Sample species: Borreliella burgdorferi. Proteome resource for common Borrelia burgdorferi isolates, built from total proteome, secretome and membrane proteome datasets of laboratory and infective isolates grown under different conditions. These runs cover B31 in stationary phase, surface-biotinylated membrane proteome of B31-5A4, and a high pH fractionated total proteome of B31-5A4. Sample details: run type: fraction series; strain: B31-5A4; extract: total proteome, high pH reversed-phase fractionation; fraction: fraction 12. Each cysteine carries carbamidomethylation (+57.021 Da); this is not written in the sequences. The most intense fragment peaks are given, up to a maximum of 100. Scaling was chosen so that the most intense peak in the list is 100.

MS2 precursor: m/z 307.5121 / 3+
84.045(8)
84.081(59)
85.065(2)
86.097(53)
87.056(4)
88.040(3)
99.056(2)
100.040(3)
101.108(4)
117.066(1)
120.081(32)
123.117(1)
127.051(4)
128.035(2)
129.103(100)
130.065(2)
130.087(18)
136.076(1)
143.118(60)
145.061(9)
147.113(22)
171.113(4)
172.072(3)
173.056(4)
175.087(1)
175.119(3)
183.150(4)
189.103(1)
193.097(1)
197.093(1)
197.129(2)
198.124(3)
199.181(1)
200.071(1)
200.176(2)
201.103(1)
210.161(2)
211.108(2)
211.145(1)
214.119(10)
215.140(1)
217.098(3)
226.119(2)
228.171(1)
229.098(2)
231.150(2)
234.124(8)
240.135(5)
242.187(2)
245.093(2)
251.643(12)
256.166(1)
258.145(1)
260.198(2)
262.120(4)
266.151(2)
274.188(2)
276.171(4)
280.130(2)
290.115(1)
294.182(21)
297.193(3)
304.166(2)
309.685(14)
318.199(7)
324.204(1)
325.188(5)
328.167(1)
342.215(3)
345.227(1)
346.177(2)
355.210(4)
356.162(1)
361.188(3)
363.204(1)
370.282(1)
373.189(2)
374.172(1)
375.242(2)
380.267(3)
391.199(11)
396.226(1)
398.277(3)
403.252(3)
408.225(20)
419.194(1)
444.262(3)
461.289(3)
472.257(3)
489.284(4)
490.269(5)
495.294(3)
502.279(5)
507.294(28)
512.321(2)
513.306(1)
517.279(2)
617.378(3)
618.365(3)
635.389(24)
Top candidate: N[Deamidated]GIKVNFK (99%)
Theoretical neutral mass: 919.5127 Da; Precursor error: +1.9 ppm; Explained intensity: 79%; Cleavages seen: 7 of 7; Precursor neutral mass: 919.514 Da; Order not fixed by the main ion series: none
Annotated peaks:
  129.103 y1-H2O
  143.118 internal-GI-CO
  84.081 K-NH3 immonium
  86.097 L/I immonium
  120.081 F immonium
  507.294 y4
  635.389 y5
  147.113 y1
  294.182 y2
  408.225 y3
  130.087 y1-NH3
  309.685 y5-NH3 2+
  391.199 y3-NH3
  214.119 internal-VN
  145.061 a2
  234.124 internal-NF-CO
  318.199 y5 2+
  490.269 y4-NH3
  262.120 internal-NF
  489.284 y4-H2O
  173.056 b2
  87.056 N immonium
  101.108 K immonium
  276.171 y2-H2O
  171.113 internal-GI
  618.365 y5-NH3
  398.277 internal-GIKV
  403.252 y7 2+
  342.215 internal-KVN
  361.188 internal-VNF
  88.040 a1
  495.294 b5-H2O
  200.176 internal-KV-CO
  242.187 internal-IK
  228.171 internal-KV
  258.145 a3
  513.306 b5
  396.226 b4-H2O